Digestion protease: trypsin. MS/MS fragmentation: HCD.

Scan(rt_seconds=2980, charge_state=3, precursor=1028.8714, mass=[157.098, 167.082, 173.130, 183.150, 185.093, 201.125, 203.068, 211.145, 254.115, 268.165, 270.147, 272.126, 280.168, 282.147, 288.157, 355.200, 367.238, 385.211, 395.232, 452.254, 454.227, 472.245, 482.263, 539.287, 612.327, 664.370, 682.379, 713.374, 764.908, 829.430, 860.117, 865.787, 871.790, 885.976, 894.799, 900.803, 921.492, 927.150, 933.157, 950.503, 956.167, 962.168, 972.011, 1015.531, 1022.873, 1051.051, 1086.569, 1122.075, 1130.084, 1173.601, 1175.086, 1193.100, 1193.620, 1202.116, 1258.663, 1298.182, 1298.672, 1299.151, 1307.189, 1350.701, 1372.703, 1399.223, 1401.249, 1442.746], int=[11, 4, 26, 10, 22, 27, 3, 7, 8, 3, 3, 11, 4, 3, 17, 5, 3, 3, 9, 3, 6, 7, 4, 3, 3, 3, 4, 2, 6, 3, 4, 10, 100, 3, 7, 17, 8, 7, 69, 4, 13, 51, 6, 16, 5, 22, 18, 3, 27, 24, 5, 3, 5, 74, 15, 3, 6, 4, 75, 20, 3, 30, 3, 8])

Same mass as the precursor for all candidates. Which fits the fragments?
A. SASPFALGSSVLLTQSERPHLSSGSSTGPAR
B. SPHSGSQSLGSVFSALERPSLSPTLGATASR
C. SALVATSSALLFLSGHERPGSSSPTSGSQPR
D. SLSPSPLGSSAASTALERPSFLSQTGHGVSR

D, that is, SLSPSPLGSSAASTALERPSFLSQTGHGVSR.

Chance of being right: 0.99
Fragment annotation: 157.098 int(GV), 167.082 int(SP-H2O), 173.130 a2, 183.150 int(PL-CO), 185.093 int(SP), 201.125 b2, 211.145 int(PL), 254.115 int(SPS-H2O), 268.165 int(PLG), 270.147 b3-H2O, 272.126 int(SPS), 282.147 int(PSP), 288.157 b3, 355.200 int(SPLG), 385.211 b4, 395.232 int(PSPL), 452.254 int(PSPLG), 472.245 b5, 539.287 int(PSPLGS), 612.327 y6, 664.370 b7-H2O, 682.379 b7, 713.374 y7, 764.908 y14++, 829.430 y15++, 885.976 y16++, 921.492 y17++, 933.157 y28+++, 962.168 y29+++, 972.011 y18++, 1015.531 y19++, 1022.873 precursor-H2O+++, 1051.051 y20++, 1086.569 y21++, 1130.084 y22++, 1173.601 y23++, 1193.100 y24-H2O++, 1202.116 y24++, 1258.663 y25++, 1298.182 y26-H2O++, 1298.672 y26-NH3++, 1307.189 y26++, 1350.701 y27++, 1372.703 y13, 1399.223 y28++, 1442.746 y29++